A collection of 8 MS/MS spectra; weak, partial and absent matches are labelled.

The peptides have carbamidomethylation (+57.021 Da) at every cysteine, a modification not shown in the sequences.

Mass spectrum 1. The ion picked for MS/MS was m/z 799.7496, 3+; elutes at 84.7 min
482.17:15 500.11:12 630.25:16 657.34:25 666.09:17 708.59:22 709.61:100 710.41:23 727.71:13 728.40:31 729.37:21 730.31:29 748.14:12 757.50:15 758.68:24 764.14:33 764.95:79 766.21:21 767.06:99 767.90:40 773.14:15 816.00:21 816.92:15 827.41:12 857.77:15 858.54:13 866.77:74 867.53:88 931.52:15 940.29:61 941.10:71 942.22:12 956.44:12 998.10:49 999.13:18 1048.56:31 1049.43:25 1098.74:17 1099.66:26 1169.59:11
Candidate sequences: {"EATTDFTVDSR(+6)PLTQVGGDHIK(+4)": 0.99}
Precursor mass error: +2.2 ppm
Share of listed intensity explained: 39%
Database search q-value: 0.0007
Protein's organism: Homo sapiens
Precursor neutral mass: 2396.227 Da
Explained peaks: 500.11 -> b5-H2O, 630.25 -> y6, 666.09 -> y12 2+ or y18 3+, 709.61 -> y13 2+, 766.21 -> b7, 767.06 -> y14 2+, 866.77 -> y16 2+, 940.29 -> y17 2+, 998.10 -> y18 2+, 1048.56 -> y19 2+

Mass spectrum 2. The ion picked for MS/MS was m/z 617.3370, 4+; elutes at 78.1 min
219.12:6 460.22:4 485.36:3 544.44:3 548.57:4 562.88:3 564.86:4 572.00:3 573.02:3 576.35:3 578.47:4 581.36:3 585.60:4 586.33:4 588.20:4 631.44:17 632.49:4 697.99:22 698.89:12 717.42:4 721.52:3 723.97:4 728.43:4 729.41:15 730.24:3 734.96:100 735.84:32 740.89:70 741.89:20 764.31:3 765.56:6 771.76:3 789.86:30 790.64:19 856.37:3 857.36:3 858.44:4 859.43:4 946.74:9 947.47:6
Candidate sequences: {"VFQSLPHENK(+4)PLTLSNYQTNK(+4)": 0.35}
Precursor neutral mass: 2465.319 Da
Explained peaks: 219.12 -> a2, 631.44 -> y16 3+, 697.99 -> b12 2+, 734.96 -> b19 3+, 740.89 -> y19 3+, 789.86 -> y20 3+, 858.44 -> y7, 946.74 -> y16 2+

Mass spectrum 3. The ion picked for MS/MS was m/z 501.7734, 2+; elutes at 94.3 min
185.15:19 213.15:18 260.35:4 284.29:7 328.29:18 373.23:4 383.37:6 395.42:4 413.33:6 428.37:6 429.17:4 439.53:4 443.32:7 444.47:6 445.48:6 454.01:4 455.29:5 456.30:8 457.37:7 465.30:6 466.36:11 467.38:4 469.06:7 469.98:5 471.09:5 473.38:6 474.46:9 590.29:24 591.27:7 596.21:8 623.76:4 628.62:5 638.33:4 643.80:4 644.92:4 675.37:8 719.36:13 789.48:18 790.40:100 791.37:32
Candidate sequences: {"LVAEFDFR(+6)": 0.99}
Precursor mass error: +4.5 ppm
Share of listed intensity explained: 60%
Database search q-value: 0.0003
Protein's organism: Homo sapiens
Precursor neutral mass: 1001.532 Da
Explained peaks: 185.15 -> a2, 213.15 -> b2, 284.29 -> b3, 328.29 -> y2, 413.33 -> b4, 443.32 -> y3, 590.29 -> y4, 591.27 -> y4 iso1, 675.37 -> b6, 719.36 -> y5, 790.40 -> y6, 791.37 -> y6 iso1

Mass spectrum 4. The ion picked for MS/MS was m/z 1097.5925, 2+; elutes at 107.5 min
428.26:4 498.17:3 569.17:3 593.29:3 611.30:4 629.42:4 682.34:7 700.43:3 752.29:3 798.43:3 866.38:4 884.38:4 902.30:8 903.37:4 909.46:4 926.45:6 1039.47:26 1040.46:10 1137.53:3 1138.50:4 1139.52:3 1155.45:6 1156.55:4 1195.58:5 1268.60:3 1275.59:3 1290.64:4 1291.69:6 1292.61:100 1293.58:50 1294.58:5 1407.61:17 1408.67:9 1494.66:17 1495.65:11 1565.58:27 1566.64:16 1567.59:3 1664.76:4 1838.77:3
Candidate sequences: {"LLSDTVASDPGVLQEQLATTK(+8)": 0.99}
Precursor mass error: +3.9 ppm
Share of listed intensity explained: 91%
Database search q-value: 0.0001
Protein's organism: Homo sapiens
Precursor neutral mass: 2193.170 Da
Explained peaks: 428.26 -> y4, 611.30 -> b6-H2O, 629.42 -> b6, 682.34 -> b7-H2O, 700.43 -> b7, 798.43 -> y7, 884.38 -> b9-H2O, 902.30 -> b9, 903.37 -> b9 iso1, 909.46 -> y8-NH3, 926.45 -> y8, 1039.47 -> y9, 1040.46 -> y9 iso1, 1137.53 -> b12-H2O, 1138.50 -> y10, 1139.52 -> y10 iso1, 1155.45 -> b12, 1156.55 -> b12 iso1, 1195.58 -> y11, 1268.60 -> b13, 1275.59 -> y12-NH3, 1292.61 -> y12, 1293.58 -> y12 iso1, 1407.61 -> y13, 1408.67 -> y13 iso1, 1494.66 -> y14, 1495.65 -> y14 iso1, 1565.58 -> y15, 1566.64 -> y15 iso1, 1664.76 -> y16

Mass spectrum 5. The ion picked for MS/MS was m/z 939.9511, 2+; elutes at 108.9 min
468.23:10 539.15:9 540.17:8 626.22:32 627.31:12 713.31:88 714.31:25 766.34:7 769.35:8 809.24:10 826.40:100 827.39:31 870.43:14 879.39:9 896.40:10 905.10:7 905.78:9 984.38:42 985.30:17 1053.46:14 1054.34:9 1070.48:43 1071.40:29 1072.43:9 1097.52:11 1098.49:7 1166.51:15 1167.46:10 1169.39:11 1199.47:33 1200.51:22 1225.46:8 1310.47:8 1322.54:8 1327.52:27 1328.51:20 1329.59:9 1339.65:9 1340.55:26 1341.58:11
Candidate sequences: {"YSSDVQEMILSSATADR(+6)": 0.99}
Precursor mass error: +5.5 ppm
Share of listed intensity explained: 73%
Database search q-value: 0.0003
Protein's organism: Homo sapiens
Precursor neutral mass: 1877.888 Da
Explained peaks: 468.23 -> y4, 539.15 -> y5, 626.22 -> y6, 627.31 -> y6 iso1, 713.31 -> y7, 714.31 -> y7 iso1, 809.24 -> b7, 826.40 -> y8, 827.39 -> y8 iso1, 1053.46 -> b9 or y10-NH3, 1070.48 -> y10, 1071.40 -> y10 iso1, 1166.51 -> b10, 1167.46 -> b10 iso1, 1199.47 -> y11, 1200.51 -> y11 iso1, 1322.54 -> b12-H2O, 1327.52 -> y12, 1328.51 -> y12 iso1, 1340.55 -> b12, 1341.58 -> b12 iso1

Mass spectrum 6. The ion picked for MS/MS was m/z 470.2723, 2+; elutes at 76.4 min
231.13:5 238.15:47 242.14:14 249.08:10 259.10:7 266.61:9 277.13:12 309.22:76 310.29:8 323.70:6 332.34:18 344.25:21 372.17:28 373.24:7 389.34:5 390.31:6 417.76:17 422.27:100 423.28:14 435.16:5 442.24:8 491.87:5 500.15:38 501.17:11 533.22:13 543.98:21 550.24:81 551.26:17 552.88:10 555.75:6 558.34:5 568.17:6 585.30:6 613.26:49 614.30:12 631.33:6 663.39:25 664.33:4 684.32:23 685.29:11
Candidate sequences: {"EFIQLAGR(+6)": 0.99}
Precursor mass error: +2.1 ppm
Share of listed intensity explained: 77%
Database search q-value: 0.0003
Protein's organism: Homo sapiens
Precursor neutral mass: 938.530 Da
Explained peaks: 238.15 -> y2, 249.08 -> a2, 259.10 -> b2-H2O, 277.13 -> b2, 309.22 -> y3, 332.34 -> y6 2+, 372.17 -> b3-H2O, 373.24 -> b3-H2O iso1, 390.31 -> b3, 422.27 -> y4, 423.28 -> y4 iso1, 500.15 -> b4-H2O, 501.17 -> b4-H2O iso1, 550.24 -> y5, 551.26 -> y5 iso1, 613.26 -> b5-H2O, 631.33 -> b5, 663.39 -> y6, 664.33 -> y6 iso1, 684.32 -> b6-H2O, 685.29 -> b6-H2O iso1

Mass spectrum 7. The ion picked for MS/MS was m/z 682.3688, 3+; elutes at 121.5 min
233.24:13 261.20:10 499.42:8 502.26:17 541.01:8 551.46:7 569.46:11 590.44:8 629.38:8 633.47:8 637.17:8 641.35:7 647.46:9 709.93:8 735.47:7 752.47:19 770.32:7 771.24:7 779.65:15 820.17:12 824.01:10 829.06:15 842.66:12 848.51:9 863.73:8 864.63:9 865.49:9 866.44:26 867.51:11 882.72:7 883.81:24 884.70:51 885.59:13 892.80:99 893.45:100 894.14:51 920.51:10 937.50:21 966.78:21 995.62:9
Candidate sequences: {"LFGAVEHLQLANSYGLFR(+10)": 0.99}
Precursor mass error: +3.7 ppm
Share of listed intensity explained: 45%
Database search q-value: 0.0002
Protein's organism: Homo sapiens
Precursor neutral mass: 2044.085 Da
Explained peaks: 233.24 -> a2, 261.20 -> b2, 502.26 -> y4, 647.46 -> b12 2+ or y5-H2O, 735.47 -> y6-NH3, 752.47 -> y6, 779.65 -> y13 2+, 820.17 -> y14-H2O 2+, 829.06 -> y14 2+, 848.51 -> y7-H2O or b16-H2O 2+, 864.63 -> y15 2+, 866.44 -> y7, 893.45 -> y16 2+, 920.51 -> y8-NH3, 937.50 -> y8, 966.78 -> y17 2+, 995.62 -> b9

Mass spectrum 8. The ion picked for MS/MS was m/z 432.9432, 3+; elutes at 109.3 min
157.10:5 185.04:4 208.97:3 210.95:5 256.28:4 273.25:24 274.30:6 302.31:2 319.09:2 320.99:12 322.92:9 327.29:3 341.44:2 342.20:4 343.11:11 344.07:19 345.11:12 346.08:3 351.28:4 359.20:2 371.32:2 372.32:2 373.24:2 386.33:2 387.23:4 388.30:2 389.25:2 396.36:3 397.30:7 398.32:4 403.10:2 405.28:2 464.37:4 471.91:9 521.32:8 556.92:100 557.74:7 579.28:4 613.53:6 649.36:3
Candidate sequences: {"ALAVHLLDLGLR(+6)": 0.99}
Precursor mass error: +4.4 ppm
Share of listed intensity explained: 48%
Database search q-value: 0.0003
Protein's organism: Homo sapiens
Precursor neutral mass: 1295.808 Da
Explained peaks: 157.10 -> a2, 185.04 -> b2, 256.28 -> b3, 351.28 -> y3, 464.37 -> y4, 471.91 -> y8 2+, 521.32 -> y9 2+, 556.92 -> y10 2+, 579.28 -> y5, 613.53 -> y11 2+

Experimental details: This one is from Homo sapiens. Sample details: strain: RPE-1; material: cell lysate; extract: GFP nanotrap immunoprecipitation; silac channels: GFP (light), GFP-SNX3 (medium), GFP-SNX12 (heavy). Proteolysis: trypsin. Run on LTQ Orbitrap Velos, fragmented with CID. Fragment masses are of low resolution, good to about 0.5 m/z.